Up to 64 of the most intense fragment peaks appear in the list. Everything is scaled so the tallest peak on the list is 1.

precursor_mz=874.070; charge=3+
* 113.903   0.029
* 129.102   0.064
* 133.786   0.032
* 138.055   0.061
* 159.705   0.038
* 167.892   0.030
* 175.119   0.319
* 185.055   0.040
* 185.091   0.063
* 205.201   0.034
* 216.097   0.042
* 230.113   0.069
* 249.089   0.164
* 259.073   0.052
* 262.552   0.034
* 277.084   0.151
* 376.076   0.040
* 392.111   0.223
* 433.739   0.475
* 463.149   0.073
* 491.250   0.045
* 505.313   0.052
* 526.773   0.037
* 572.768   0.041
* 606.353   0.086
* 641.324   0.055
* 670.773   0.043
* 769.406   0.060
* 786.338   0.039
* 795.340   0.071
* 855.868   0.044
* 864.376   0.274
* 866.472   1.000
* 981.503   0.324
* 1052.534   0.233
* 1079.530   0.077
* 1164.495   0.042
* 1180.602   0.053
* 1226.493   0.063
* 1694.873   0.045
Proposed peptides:
1. M(+15.99)EDAGDYKADINTQADPYTTTKR [near certain, 99%]
Modifications: oxidation on M1 | Chemical formula: C109H170N30O43S | Calculated mass: 2619.1759 Da | Bond coverage: 11 of 22 | Organism: Homo sapiens | Neutral mass: 2619.188 Da
Fragment annotation: y1+ (175.12), internal NT (216.10), internal TQ (230.11), a2+ (249.09), b2-H2O+ (259.07), b2+ (277.08), b3+ (392.11), y7++ (433.74), b4+ (463.15), y8++ (491.25), y4+ (505.31), y9++ (526.77), y5+ (606.35), y11++ (641.32), y7+ (866.47), y8+ (981.50), y9+ (1052.53), y19++ (1079.53), y10+ (1180.60)

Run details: The sample originates from Homo sapiens. Recorded for this sample: material: urine; clinical group: healthy; extract: protein fraction (ultrafiltration retentate, digested); fraction: fraction 6; method: LC-MS/MS, Q Exactive. Fragmentation type: HCD.